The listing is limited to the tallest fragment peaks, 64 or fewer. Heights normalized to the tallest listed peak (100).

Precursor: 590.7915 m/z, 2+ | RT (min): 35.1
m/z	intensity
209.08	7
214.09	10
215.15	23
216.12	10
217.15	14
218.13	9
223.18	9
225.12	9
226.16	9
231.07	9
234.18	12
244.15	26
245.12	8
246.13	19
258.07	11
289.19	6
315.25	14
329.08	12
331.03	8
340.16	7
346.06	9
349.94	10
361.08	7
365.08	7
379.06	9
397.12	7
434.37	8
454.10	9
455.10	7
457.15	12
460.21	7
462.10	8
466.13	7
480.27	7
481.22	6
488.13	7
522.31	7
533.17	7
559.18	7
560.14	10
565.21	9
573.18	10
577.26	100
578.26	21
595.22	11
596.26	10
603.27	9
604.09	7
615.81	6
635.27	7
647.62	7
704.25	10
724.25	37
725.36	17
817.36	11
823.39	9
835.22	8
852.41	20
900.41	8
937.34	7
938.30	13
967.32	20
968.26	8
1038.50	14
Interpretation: AAADQFPTGFR
Assignment confidence: 99%
Other candidates: none found
Modifications: none | Precursor error: +1.0 ppm | Backbone bonds with an ion: 7 of 10 | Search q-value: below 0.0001 | From protein: Polyketide synthase PksL (pksL, Q05470) | Location: 1104-1114 | Protein's organism: Bacillus subtilis
Peaks accounted for:
  214.09 b3
  289.19 y5 2+
  329.08 b4
  361.08 y3-H2O
  379.06 y3
  457.15 b5
  480.27 y4
  559.18 y5-H2O
  577.26 y5
  578.26 y5 isotope
  724.25 y6
  725.36 y6 isotope
  852.41 y7
  967.32 y8
  968.26 y8 isotope
  1038.50 y9

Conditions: Sample organism: Bacillus subtilis subsp. subtilis NCIB 3610 = ATCC 6051 = DSM 10. Recorded for this sample: strain: NCIB 3610; material: pellicle biofilm cells; time: 32 h. Protease: trypsin. Fragmentation type: HCD. Fragment tolerance: 0.5 m/z.